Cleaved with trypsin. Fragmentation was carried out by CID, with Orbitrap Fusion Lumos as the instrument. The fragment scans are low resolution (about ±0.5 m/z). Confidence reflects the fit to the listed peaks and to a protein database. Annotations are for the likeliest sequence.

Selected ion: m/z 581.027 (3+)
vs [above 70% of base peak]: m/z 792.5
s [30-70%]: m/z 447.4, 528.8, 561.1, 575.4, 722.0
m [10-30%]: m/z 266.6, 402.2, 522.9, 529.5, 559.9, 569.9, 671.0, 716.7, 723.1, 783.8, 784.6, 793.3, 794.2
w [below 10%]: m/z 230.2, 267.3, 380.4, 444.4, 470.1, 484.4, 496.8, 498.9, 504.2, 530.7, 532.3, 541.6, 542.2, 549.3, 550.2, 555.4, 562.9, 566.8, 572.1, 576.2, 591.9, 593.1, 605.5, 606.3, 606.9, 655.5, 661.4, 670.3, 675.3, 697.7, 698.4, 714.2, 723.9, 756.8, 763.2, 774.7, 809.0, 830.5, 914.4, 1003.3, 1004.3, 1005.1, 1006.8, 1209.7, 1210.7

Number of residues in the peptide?
9 residues.

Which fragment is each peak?
266.6 (y2²⁺), 661.4 (y3), 670.3 (y7²⁺), 402.2 (b2), 380.4 (b3²⁺), 830.5 (b4), 484.4 (b5²⁺), 1209.7 (b7), 605.5 (b7²⁺), 783.8 (b8²⁺), 447.4 (y7³⁺ or y5-H2O²⁺), 575.4 (precursor-H2O³⁺), 1210.7 (b7+i)

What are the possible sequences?
[TMT6plex]-GDK[TMT6plex]AHIEK[TMT6plex]R (prob. 0.99)